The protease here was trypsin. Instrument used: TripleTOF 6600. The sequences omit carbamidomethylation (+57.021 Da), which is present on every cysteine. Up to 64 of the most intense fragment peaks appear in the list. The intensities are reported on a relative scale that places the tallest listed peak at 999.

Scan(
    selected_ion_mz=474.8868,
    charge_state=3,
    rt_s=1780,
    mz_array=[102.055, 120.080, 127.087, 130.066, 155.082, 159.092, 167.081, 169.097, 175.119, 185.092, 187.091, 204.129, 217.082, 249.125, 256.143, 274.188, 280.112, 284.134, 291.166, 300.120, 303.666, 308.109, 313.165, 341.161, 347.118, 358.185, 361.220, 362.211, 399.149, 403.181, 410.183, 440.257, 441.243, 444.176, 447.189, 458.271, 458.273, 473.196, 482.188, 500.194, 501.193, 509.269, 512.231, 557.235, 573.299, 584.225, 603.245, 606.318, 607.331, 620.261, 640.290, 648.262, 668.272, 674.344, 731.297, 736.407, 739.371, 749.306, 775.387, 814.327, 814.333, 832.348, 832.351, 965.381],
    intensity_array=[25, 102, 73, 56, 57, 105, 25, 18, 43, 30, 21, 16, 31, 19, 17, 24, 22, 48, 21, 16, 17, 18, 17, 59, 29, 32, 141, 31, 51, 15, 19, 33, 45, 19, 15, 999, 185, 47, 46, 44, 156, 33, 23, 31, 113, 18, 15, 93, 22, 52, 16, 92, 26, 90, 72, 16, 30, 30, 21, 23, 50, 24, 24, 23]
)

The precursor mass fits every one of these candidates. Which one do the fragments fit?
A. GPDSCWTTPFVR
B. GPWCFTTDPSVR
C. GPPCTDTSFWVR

Answer: B
Series b and y, matched ions: 3 for A, 13 for B and 4 for C.

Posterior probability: 0.99
Fragment assignments:
* 175.119 = y1 +R
* 274.188 = y2 +V
* 361.220 = y3 +S
* 458.273 = y4 +P
* 573.299 = y5 +D
* 674.344 = y6 +T
* 775.387 = y7 +T
* 155.082 = b2 +GP
* 341.161 = b3 +W
* 501.193 = b4 +C
* 648.262 = b5 +F
* 749.306 = b6 +T
* 965.381 = b8 +TD
* 440.257 = y4-H2O
* 441.243 = y4-NH3
* 731.297 = b6-H2O
* 832.348 = b7-H2O
* 127.087 = a2
* 313.165 = a3
* 473.196 = a4
* 620.261 = a5
* 167.081 = internal PS-H2O
* 185.092 = internal PS
* 217.082 = internal TD
* 249.125 = internal FT
* 280.112 = internal CF-CO
* 300.120 = internal DPS
* 308.109 = internal CF
* 347.118 = internal WC
* 120.080 = immonium F
* 159.092 = immonium W